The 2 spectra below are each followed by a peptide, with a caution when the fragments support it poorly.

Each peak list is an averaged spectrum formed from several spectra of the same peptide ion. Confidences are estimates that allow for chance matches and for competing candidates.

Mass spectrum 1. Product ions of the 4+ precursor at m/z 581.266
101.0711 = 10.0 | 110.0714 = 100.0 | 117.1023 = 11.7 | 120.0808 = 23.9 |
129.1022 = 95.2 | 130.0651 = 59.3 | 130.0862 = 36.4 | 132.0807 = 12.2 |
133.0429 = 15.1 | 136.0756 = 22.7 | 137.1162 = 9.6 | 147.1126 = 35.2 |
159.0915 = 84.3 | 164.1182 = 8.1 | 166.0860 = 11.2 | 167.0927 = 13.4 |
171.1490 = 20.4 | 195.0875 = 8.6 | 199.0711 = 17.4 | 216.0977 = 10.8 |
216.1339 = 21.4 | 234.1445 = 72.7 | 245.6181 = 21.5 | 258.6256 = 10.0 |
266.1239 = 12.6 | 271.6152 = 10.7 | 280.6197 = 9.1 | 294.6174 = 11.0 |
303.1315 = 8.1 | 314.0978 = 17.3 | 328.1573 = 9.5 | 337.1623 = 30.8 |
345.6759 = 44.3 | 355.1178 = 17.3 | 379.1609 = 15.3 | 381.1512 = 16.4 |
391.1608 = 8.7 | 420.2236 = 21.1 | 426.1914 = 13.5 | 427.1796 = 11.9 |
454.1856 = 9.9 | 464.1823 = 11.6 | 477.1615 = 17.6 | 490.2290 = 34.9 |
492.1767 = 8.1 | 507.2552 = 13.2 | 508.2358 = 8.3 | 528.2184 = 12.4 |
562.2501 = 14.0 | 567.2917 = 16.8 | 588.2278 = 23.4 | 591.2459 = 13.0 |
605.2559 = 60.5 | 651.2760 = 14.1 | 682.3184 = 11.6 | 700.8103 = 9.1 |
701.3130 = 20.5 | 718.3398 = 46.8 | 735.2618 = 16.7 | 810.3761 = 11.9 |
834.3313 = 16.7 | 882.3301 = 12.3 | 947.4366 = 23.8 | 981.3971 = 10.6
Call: KYDM(cam)DLVVC(cam)GHHQDFWSK (confidence 0.60) or K(cam)YDMDLVVC(cam)GHHQDFWSK (confidence 0.10) or (cam)-KYDMDLVVC(cam)GHHQDFWSK (confidence 0.10) or KYDMD(cam)LVVC(cam)GHHQDFWSK (confidence 0.05)
From protein: Universal stress protein A (uspA, P0AED0)
Fragment matches for the leading candidate:
* 110.0714 = imm(H)
* 129.1022 = y(1)-H2O
* 159.0915 = imm(W)
* 234.1445 = y(2)
* 130.0862 = y(1)-NH3
* 147.1126 = y(1)
* 120.0808 = imm(F)
* 947.4366 = y(7)
* 136.0756 = imm(Y)
* 216.1339 = y(2)-H2O
* 420.2236 = y(3)
* 355.1178 = internal-C(cam)GH
* 567.2917 = y(4)
* 381.1512 = internal-HQD
* 133.0429 = imm(C(cam))
* 651.2760 = y(10)++
* 528.2184 = internal-HQDF
* 810.3761 = y(6)
* 682.3184 = y(5)
* 101.0711 = imm(Q)
* 454.1856 = internal-VC(cam)GH
* 700.8103 = y(11)++
* 391.1608 = internal-QDF
* 492.1767 = internal-C(cam)GHH

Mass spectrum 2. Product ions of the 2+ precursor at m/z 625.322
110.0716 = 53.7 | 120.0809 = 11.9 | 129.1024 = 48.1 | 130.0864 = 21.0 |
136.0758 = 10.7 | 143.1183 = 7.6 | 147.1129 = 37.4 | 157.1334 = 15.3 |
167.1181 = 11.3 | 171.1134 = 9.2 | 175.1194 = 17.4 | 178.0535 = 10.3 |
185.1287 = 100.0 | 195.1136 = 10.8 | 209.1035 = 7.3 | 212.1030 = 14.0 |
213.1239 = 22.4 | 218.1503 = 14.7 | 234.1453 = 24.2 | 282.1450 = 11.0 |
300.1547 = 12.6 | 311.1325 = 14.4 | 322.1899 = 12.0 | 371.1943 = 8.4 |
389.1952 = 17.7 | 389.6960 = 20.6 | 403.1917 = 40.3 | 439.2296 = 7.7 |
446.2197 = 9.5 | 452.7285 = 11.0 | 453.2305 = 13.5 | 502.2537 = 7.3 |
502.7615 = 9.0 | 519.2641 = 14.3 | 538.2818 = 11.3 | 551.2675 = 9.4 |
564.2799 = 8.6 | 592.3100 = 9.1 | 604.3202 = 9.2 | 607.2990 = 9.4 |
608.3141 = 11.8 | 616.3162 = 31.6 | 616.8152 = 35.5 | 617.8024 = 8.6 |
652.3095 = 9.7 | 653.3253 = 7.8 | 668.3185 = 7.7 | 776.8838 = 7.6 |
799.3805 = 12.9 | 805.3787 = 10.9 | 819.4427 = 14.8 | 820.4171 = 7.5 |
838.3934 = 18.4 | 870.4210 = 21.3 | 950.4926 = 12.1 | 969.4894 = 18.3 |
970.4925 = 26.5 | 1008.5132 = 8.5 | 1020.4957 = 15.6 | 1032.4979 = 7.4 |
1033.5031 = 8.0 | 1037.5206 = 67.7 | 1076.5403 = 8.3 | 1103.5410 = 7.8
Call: (ac)-AVSMARPYNAK (confidence 0.99)
Theoretical neutral mass: 1248.6285 Da
Share of listed intensity explained: 47%
Bond coverage: 6 of 10
From protein: Universal stress protein A (uspA, P0AED0)
Fragment matches:
* 185.1287 = a(2)
* 1037.5206 = y(9)
* 129.1024 = y(1)-H2O
* 147.1129 = y(1)
* 616.8152 = prec-NH3++
* 616.3162 = prec-H2O++
* 213.1239 = b(2)
* 130.0864 = y(1)-NH3
* 1020.4957 = y(9)-NH3
* 819.4427 = y(7)
* 218.1503 = y(2)
* 519.2641 = y(9)++
* 300.1547 = b(3)
* 950.4926 = y(8)
* 282.1450 = b(3)-H2O
* 195.1136 = b(2)-H2O
* 136.0758 = imm(Y)
* 446.2197 = internal-SMAR
* 592.3100 = y(5)
* 1033.5031 = b(9) M+1
* 1103.5410 = b(10)
* 1032.4979 = b(9)

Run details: Sample origin: Escherichia coli. Spectra were acquired by HCD fragmentation.